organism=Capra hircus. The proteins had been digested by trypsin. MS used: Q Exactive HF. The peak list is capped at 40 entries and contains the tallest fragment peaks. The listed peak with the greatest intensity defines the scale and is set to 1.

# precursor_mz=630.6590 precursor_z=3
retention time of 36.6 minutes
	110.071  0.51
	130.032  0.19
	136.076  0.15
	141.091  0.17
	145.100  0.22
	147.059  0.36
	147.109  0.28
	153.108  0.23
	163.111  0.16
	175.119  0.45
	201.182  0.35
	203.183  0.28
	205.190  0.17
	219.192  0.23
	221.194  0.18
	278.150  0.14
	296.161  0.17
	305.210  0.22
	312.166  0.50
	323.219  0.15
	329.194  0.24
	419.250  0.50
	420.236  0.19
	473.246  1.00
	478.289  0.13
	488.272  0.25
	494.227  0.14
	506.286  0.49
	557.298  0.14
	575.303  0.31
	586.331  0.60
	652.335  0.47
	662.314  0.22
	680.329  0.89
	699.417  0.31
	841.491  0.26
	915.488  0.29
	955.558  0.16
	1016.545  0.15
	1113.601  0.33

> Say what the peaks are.
175.119 = y1 +R, 329.194 = y3 +PG, 473.246 = y5 +GS, 586.331 = y6 +L, 699.417 = y7 +L, 915.488 = y9 +SE, 1016.545 = y10 +T, 1113.601 = y11 +P, 557.298 = y11++, 419.250 = b1 +(itraq8)-N, 506.286 = b2 +S, 680.329 = b3 +C(pam), 312.166 = y3-NH3, 488.272 = b2-H2O, 662.314 = b3-H2O, 478.289 = a2, 652.335 = a3, 278.150 = int. PPT-H2O, 296.161 = int. PPT, 305.210 = cleaved tag

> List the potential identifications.
  (itraq8)-NSC(pam)PPTSELLGSPGR, highly likely, 90%

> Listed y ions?
y1, y3, y5, y6, y7, y9, y10 and y11.

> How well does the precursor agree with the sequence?
The theoretical m/z is 630.6613, which gives an error of -3.6 ppm.

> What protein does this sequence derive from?
glutathione peroxidase (GPX3, A0A452FPN7), residues 157 to 171.

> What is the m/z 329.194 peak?
The peak at m/z 329.194 is the ion y3, which here means the last 3 residues (PGR), charge 1+.